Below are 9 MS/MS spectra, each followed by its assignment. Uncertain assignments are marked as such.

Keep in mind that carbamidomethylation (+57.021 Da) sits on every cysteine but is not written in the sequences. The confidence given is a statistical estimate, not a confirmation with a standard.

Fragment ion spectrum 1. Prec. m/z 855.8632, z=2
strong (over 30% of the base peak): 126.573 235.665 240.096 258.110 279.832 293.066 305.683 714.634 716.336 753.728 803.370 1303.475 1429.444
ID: EQTEEQYSPNGDASR
ID confidence: 60%
Could also be: something else (confidence 40%)
Assignments: y7 at 716.336; y8 +S at 803.370; b2 +EQ at 258.110; b2-H2O at 240.096

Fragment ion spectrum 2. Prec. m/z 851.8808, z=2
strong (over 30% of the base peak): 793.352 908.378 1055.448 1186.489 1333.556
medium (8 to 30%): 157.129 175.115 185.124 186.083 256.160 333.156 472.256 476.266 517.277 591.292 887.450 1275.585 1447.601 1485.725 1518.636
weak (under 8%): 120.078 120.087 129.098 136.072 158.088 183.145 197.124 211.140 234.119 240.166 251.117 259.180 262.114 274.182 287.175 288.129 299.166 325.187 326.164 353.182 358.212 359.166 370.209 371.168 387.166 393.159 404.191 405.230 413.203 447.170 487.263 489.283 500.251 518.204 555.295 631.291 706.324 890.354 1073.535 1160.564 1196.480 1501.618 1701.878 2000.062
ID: ALANFMFDSDDAMVR
ID confidence: 99%
Could also be: none found
PTMs: none
Calculated monoisotopic mass: 1701.7491 Da
Bond coverage: 11 of 14
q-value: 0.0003
Assignments: y3 +MVR at 405.230; y4 +A at 476.266; y5 +D at 591.292; y6 +D at 706.324; y7 +S at 793.352; y8 +D at 908.378; y9 +F at 1055.448; y10 +M at 1186.489; y11 +F at 1333.556; y12 +N at 1447.601; y13 +A at 1518.636; b4 at 370.209; b5 +F at 517.277; y13-NH3 at 1501.618; b4-NH3 at 353.182; b5-NH3 at 500.251; b6-NH3 at 631.291; a5 at 489.283; int. ANF at 333.156; int. NFM at 393.159

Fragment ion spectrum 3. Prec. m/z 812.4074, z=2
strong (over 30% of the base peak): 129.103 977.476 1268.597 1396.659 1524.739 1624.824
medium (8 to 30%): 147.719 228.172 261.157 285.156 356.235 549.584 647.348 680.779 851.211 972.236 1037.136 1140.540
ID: VKQQYWEQTTAGGK
ID confidence: 90%
Could also be: none found
PTMs: none
Calculated monoisotopic mass: 1622.8053 Da
Bond coverage: 6 of 13
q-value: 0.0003
Assignments: y3 +GGK at 261.157; y9 at 977.476; y10 +Y at 1140.540; y11 +Q at 1268.597; y12 +Q at 1396.659; y13 +K at 1524.739; b2 +VK at 228.172; b3 +Q at 356.235; b5 +QY at 647.348; y1-H2O at 129.103

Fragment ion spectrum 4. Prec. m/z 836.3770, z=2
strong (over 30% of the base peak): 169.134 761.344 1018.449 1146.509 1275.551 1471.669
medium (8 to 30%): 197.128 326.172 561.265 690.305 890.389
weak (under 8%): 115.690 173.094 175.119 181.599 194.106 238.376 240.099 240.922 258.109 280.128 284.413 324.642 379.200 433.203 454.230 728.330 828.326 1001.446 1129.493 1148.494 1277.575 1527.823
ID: EAPVEQQEAEQEER
ID confidence: 99%
Could also be: none found
PTMs: none
Calculated monoisotopic mass: 1670.7384 Da
Bond coverage: 10 of 13
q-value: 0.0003
Assignments: y1 +R at 175.119; y3 +EE at 433.203; y4 +Q at 561.265; y5 +E at 690.305; y6 +A at 761.344; y7 +E at 890.389; y8 +Q at 1018.449; y9 +Q at 1146.509; y10 +E at 1275.551; y12 +PV at 1471.669; y9-NH3 at 1129.493; b3-H2O at 280.128; b4-H2O at 379.200; a2 at 173.094; int. PV-CO at 169.134; int. PV at 197.128; int. EQ-H2O at 240.099; int. EQ at 258.109; int. PVE at 326.172; int. PVEQ at 454.230

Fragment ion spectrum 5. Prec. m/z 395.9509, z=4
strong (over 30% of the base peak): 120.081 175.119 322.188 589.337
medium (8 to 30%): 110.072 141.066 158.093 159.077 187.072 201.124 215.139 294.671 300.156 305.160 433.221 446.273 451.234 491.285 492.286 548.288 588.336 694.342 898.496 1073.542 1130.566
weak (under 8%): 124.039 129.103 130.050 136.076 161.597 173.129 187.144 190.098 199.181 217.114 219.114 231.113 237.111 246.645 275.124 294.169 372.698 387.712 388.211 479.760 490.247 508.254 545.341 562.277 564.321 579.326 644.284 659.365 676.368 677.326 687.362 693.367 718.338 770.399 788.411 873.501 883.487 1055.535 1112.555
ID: GELLHHTLGDGEFR
ID confidence: 99%
Could also be: none found
PTMs: none
Calculated monoisotopic mass: 1579.7743 Da
Bond coverage: 9 of 13
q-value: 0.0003
Assignments: y1 +R at 175.119; y2 +F at 322.188; y2 2+ at 161.597; y3 +E at 451.234; y4 +G at 508.254; b2 +GE at 187.072; b3 +L at 300.156; b6 +LHH at 687.362; b7 +T at 788.411; b9 2+ +LG at 479.760; b10 +D at 1073.542; b11 +G at 1130.566; y1-NH3 at 158.093; y2-NH3 at 305.160; y3-H2O at 433.221; y3-H2O 2+ at 217.114; y4-H2O at 490.247; b7-H2O at 770.399; b8-H2O at 883.487; b10-H2O at 1055.535; b11-H2O at 1112.555; a2 at 159.077; a6 at 659.365; int. TL-CO at 187.144; int. TL at 215.139; int. HH at 275.124; int. LHH at 388.211; immonium H at 110.072; immonium F at 120.081

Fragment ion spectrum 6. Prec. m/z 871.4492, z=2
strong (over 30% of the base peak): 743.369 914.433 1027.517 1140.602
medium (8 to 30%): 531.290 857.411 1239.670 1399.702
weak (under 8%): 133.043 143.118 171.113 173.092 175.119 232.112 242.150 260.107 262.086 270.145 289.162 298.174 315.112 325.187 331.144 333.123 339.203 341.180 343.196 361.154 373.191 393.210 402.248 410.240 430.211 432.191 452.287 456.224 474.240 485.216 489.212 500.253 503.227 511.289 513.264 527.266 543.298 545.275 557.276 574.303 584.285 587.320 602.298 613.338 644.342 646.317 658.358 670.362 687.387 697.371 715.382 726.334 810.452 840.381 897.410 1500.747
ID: GIATCVLLGNPDEINR
ID confidence: 99%
Could also be: none found
PTMs: only the fixed ones
Calculated monoisotopic mass: 1740.8829 Da
Bond coverage: 14 of 15
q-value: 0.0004
Assignments: y1 +R at 175.119; y2 +N at 289.162; y3 +I at 402.248; y4 +E at 531.290; y5 +D at 646.317; y6 +P at 743.369; y7 +N at 857.411; y8 +G at 914.433; y9 +L at 1027.517; y10 +L at 1140.602; y11 +V at 1239.670; y12 +C at 1399.702; y13 +T at 1500.747; b2 +GI at 171.113; b3 +A at 242.150; b4 +T at 343.196; b5 +C at 503.227; b6 +V at 602.298; b7 +L at 715.382; y7-NH3 at 840.381; y8-NH3 at 897.410; b4-H2O at 325.187; b5-H2O at 485.216; b6-H2O at 584.285; b7-H2O at 697.371; b8-H2O at 810.452; a2 at 143.118; a6 at 574.303; a7 at 687.387; int. AT at 173.092; int. CV-CO at 232.112; int. CV at 260.107; int. TC at 262.086; int. ATC-H2O at 315.112; int. ATC at 333.123; int. TCV at 361.154; int. CVL at 373.191; int. ATCV at 432.191; int. TCVL at 474.240; immonium C(cam) at 133.043

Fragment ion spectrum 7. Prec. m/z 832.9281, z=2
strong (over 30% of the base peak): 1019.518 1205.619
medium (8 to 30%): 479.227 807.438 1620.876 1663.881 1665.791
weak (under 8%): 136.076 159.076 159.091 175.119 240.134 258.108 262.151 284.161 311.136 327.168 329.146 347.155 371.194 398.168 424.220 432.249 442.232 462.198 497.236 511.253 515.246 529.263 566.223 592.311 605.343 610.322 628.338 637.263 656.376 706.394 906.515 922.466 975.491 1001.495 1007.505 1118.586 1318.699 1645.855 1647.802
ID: ASSTISVPDTTPFVSR
ID confidence: 99%
Could also be: none found
PTMs: none
Calculated monoisotopic mass: 1663.8417 Da
Bond coverage: 11 of 15
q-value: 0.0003
Assignments: y1 +R at 175.119; y2 +S at 262.151; y5 +PFV at 605.343; y6 +T at 706.394; y7 +T at 807.438; y8 +D at 922.466; y9 +P at 1019.518; y10 +V at 1118.586; y11 +S at 1205.619; y12 +I at 1318.699; b2 +AS at 159.076; b4 +ST at 347.155; b4-H2O at 329.146; b5-H2O at 442.232; b6-H2O at 529.263; b7-H2O at 628.338; int. SVP at 284.161

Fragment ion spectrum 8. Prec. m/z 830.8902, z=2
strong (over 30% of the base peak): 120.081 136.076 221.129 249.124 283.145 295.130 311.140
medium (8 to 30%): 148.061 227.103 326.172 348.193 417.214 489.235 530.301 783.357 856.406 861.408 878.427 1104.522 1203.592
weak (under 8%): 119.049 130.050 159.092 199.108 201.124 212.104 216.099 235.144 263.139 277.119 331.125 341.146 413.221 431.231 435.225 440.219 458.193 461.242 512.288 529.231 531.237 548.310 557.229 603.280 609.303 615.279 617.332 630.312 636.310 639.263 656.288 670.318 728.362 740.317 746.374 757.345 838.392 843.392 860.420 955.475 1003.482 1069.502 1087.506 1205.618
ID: TFVSLSENPEVYFE
ID confidence: 99%
Could also be: none found
PTMs: none
Calculated monoisotopic mass: 1659.7668 Da
Bond coverage: 9 of 13
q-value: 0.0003
Assignments: y1 +E at 148.061; y2 +F at 295.130; y3 +Y at 458.193; y6 +PEV at 783.357; b2 +TF at 249.124; b3 +V at 348.193; b4 +S at 435.225; b5 +L at 548.310; b8 +SEN at 878.427; b10 +PE at 1104.522; b11 +V at 1203.592; y1-H2O at 130.050; y2-H2O at 277.119; b4-H2O at 417.214; b5-H2O at 530.301; b6-H2O at 617.332; b7-H2O at 746.374; b8-H2O at 860.420; b8-NH3 at 861.408; b10-NH3 at 1087.506; a2 at 221.129; int. PE-CO at 199.108; int. SL at 201.124; int. NP at 212.104; int. PE at 227.103; int. VY-CO at 235.144; int. VY at 263.139; int. YF-CO at 283.145; int. YF at 311.140; int. PEV at 326.172; int. SEN at 331.125; int. ENP at 341.146; int. PEVY at 489.235; immonium F at 120.081; immonium Y at 136.076

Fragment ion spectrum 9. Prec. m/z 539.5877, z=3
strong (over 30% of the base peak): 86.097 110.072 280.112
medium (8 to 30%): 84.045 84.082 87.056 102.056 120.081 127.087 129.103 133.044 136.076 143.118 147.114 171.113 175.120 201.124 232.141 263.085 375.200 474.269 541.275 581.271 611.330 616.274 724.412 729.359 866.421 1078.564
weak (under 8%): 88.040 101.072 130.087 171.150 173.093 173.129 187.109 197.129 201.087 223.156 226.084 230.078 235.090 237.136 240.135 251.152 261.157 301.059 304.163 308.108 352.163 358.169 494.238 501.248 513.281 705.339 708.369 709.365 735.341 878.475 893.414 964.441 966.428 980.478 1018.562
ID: CFENDNIIHVNNK
ID confidence: 99%
Could also be: none found
PTMs: only the fixed ones
Calculated monoisotopic mass: 1615.7413 Da
Bond coverage: 7 of 12
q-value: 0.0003
Assignments: y1 +K at 147.114; y2 +N at 261.157; y3 +N at 375.200; y4 +V at 474.269; y5 +H at 611.330; y6 +I at 724.412; b2 +CF at 308.108; y1-H2O at 129.103; y1-NH3 at 130.087; a1 at 133.044; a2 at 280.112; int. IH-CO at 223.156; int. ND at 230.078; int. HV at 237.136; int. IH at 251.152; immonium E-H2O at 84.045; immonium K-NH3 at 84.082; immonium L/I at 86.097; immonium N at 87.056; immonium D at 88.040; immonium E at 102.056; immonium H at 110.072; immonium F at 120.081

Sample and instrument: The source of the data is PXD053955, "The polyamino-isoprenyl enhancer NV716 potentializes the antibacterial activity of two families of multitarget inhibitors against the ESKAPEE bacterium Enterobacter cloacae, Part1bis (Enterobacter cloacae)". The sample was sourced from Enterobacter cloacae. Digest: trypsin. MS/MS acquired on Q Exactive Plus. Multiply charged fragments may be listed at their singly charged m/z, since the data were charge-deconvoluted.